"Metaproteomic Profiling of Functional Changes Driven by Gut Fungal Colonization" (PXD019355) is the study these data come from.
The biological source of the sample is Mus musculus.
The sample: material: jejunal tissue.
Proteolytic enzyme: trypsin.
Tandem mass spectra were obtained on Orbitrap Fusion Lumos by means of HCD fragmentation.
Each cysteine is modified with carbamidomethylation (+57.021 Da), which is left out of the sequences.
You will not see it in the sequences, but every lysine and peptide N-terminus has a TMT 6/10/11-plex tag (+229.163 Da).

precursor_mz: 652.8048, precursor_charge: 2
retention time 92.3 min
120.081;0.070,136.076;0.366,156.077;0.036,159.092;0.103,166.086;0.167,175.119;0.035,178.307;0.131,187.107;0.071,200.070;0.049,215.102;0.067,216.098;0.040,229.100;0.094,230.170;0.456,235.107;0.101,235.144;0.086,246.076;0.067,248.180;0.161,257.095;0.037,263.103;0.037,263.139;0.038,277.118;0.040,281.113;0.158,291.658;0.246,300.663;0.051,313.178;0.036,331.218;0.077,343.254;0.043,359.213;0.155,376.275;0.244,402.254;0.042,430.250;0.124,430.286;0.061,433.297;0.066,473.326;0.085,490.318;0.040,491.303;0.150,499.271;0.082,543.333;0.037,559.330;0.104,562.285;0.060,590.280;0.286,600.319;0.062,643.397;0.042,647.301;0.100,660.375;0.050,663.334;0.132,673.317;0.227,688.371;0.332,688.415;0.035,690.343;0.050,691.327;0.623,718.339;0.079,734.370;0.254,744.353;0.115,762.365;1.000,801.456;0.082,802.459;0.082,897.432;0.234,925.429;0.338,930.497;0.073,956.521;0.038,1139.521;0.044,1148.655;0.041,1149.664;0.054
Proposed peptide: EACTAYVDF, probability 0.99
Modifications: only the fixed ones
Molecular formula: C55[13C]4H86N11[15N]O19S
Calculated monoisotopic mass: 1303.5957 Da
Error: -0.5 ppm
Share of listed intensity explained: 63%
Source protein: Neprilysin (Mme, Q61391)
Protein positions: 240-248
Protein's organism: Mus musculus
Stretches of unproven order: none
Ion assignments: b5 at 762.365, b4 at 691.327, cleaved tag at 230.170, imm(Y) at 136.076, b6 at 925.429, b3 at 590.280, a5 at 734.370, a6 at 897.432, b4-18 at 673.317, y1 at 166.086, y2 at 281.113, b1 at 359.213, a4 at 663.334, b2 at 430.250, b5-18 at 744.353, AY internal at 235.107, YV-28 internal at 235.144, a1 at 331.218, VD-28 internal at 187.107, imm(F) at 120.081, VD internal at 215.102, a3 at 562.285, b8 at 1139.521, a2 at 402.254, YV internal at 263.139, y2-18 at 263.103